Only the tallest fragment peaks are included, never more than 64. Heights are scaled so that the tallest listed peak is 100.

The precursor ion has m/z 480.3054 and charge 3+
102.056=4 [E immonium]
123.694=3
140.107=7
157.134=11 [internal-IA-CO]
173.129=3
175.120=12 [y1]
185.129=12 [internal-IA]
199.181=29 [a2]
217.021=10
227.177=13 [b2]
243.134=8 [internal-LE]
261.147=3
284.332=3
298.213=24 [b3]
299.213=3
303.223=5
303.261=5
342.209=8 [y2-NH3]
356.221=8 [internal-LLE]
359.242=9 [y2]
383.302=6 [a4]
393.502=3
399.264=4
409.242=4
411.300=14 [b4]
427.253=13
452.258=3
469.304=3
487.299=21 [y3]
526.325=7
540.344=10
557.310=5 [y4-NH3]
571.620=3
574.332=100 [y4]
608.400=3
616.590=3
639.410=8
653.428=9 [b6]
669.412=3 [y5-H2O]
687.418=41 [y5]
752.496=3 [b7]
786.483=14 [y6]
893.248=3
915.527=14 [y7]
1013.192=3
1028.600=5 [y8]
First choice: LIALLEVLSQK[Propionyl]R, probability 90%
Theoretical neutral mass: 1437.8919 Da; Mass error: +1.7 ppm; Share of listed intensity explained: 77%; Bonds covered: 10 of 11; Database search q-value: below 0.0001; Precursor neutral mass: 1437.894 Da

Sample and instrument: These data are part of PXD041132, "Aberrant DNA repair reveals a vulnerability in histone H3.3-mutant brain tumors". The sample was sourced from Homo sapiens. Recorded for this sample: strain: U2OS; material: cells (histone gel bands from total extract). For digestion, trypsin was used. Precursors were fragmented using HCD; instrument: Q Exactive HF.